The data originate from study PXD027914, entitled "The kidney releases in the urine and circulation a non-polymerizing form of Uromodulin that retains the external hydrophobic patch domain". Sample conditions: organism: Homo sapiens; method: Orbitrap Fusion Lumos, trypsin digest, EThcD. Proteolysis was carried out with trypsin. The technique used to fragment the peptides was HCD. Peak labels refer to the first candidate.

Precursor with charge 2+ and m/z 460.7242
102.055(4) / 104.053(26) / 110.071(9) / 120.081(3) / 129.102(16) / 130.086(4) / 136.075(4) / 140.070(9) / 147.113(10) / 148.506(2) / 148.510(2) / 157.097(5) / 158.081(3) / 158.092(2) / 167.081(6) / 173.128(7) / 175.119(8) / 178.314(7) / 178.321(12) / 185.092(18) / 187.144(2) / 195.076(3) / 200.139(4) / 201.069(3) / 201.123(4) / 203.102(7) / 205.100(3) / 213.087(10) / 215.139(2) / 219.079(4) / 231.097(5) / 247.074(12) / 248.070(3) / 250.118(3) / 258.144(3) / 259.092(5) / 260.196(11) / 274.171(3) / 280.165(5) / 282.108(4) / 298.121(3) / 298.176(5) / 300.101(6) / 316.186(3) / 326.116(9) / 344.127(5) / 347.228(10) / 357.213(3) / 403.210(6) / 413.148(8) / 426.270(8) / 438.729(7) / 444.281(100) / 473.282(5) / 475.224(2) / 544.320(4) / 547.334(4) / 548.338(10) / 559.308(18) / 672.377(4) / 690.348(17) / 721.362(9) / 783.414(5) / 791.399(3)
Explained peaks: y1 +K (147.113) | y2 +L (260.196) | y3 +S (347.228) | y4 +P (444.281) | y5 +D (559.308) | y6 +M (690.348) | y7 +T (791.399) | b2 +ET (231.097) | y1-H2O (129.102) | y1-NH3 (130.086) | y4-H2O (426.270) | b2-H2O (213.087) | b3-H2O (344.127) | a1 (102.055) | a2 (203.102) | internal PS-CO (157.097) | internal PS-H2O (167.081) | internal SL-CO (173.128) | internal PS (185.092) | internal SL (201.123) | internal MD-CO (219.079) | internal MD (247.074) | internal PSL-H2O (280.165) | internal PSL (298.176) | imm. M (104.053)
Likeliest peptide: ETMDPSLK 99%
Modified residues: none
Chemical formula: C38H65N9O15S
Precursor neutral mass: 919.434 Da
Residues whose order the peaks leave open: none